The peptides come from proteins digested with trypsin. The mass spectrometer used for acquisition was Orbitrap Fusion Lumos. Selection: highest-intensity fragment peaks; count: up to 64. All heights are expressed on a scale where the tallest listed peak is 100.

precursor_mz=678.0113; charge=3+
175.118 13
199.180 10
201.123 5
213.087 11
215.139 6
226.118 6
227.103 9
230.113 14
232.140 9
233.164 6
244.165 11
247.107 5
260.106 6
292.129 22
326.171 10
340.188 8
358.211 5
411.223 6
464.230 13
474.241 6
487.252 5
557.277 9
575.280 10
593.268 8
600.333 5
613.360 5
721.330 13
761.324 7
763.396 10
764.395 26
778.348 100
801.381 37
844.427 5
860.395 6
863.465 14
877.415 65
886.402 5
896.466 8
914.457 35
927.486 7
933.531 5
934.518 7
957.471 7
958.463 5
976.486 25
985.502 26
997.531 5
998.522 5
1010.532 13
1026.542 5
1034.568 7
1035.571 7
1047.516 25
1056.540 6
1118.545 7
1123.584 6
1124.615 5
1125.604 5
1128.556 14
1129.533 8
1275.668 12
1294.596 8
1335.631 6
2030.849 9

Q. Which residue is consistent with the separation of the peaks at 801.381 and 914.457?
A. The residue mass of leucine or isoleucine (L/I) is 113.084, which matches the gap of 113.076.

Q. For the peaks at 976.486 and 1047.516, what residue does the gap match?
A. The gap equals 71.030 and corresponds to alanine (A), which has a residue mass of 71.037.

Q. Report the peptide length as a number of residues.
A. The peptide is 19 residues long.

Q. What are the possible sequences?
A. {"VC[Carbamidomethyl]TLTPELAAVVGQESMAR": "99%"}

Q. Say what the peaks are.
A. 175.12 is y1+, 464.23 is y4+, 593.27 is y5+, 721.33 is y6+, 778.35 is y7+, 877.42 is y8+, 976.49 is y9+, 1047.52 is y10+, 1118.55 is y11+, 260.11 is b2+, 474.24 is b4+, 575.28 is b5+, 801.38 is b7+, 914.46 is b8+, 985.50 is b9+, 1056.54 is b10+, 761.32 is y7-NH3+, 860.40 is y8-NH3+, 958.46 is y9-H2O+, 557.28 is b5-H2O+, 896.47 is b8-H2O+, 215.14 is int(TL), 227.10 is int(PE), 340.19 is int(PEL), 411.22 is int(PELA)

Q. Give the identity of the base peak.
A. That peak, m/z 778.348, is y7+: the last 7 residues (GQESMAR), charge 1+.

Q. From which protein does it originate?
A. DM2 domain-containing protein (g.41162, A0A1B6GUP5, Cuerna arida), residues 101 to 119.